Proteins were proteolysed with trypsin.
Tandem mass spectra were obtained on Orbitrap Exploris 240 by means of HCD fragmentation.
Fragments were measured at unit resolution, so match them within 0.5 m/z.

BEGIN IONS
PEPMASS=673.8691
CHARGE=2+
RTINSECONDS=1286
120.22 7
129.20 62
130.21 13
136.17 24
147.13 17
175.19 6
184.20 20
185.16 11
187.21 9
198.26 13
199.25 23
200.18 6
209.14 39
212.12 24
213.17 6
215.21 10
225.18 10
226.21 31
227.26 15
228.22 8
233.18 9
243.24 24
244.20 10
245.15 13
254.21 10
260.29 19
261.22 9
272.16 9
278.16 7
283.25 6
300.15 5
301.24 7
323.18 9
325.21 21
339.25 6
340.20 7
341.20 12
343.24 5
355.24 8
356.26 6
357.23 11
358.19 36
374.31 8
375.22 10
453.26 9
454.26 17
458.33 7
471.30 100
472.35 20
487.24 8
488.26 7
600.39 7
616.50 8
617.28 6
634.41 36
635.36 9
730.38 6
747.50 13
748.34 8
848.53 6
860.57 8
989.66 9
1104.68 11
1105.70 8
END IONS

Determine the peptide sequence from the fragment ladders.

The precursor at m/z 673.8691, charge 2+, has a neutral mass of 1345.724 Da.

y series, C-terminal end first, starting from the mass of water plus a proton (19.018):
y1 147.13: +128.11 = K/Q
y2 260.29: +113.16 = L/I
y3 374.31: +114.02 = N
y4 471.30: +96.99 = P
y5 634.41: +163.11 = Y
y6 747.50: +113.09 = L/I
y7 860.57: +113.07 = L/I
y8 989.66: +129.09 = E
y9 1104.68: +115.02 = D
Interval from the last y ion to the full peptide (MH+): 242.05 = tentatively E + L/I, or K/Q + N, order unknown

b series, read from the N-terminus, starting from a proton (1.007):
b2 243.24: +242.23 = tentatively E + L/I, or K/Q + N, order unknown
b3 358.19: +114.95 = D
b4 487.24: +129.05 = E
b5 600.39: +113.15 = L/I

Combined: <242.23>DELLYPNL(K/Q). These steps give only the mass of each gap. Each L may be isoleucine.

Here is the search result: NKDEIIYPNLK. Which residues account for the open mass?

The gap of 242.23 is NK, calculated 242.138.
Its calculated mass is 1345.724 Da, and the precursor gives 1345.724.

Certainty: 99%
Fragment ions: 147.13 -> y1 | 260.29 -> y2 | 374.31 -> y3 | 471.30 -> y4 | 634.41 -> y5 | 747.50 -> y6 | 860.57 -> y7 | 989.66 -> y8 | 1104.68 -> y9 | 243.24 -> b2 | 358.19 -> b3 | 487.24 -> b4 | 600.39 -> b5 | 129.20 -> y1-H2O | 453.26 -> y4-H2O | 454.26 -> y4-NH3 | 730.38 -> y6-NH3 | 225.18 -> b2-H2O | 226.21 -> b2-NH3 | 340.20 -> b3-H2O | 341.20 -> b3-NH3 | 215.21 -> a2 | 848.53 -> a7 | 357.23 -> y3-NH3 or b6²⁺ | 136.17 -> imm Y | 472.35 -> y4 13C | 635.36 -> y5 13C | 748.34 -> y6 13C | 1105.70 -> y9 13C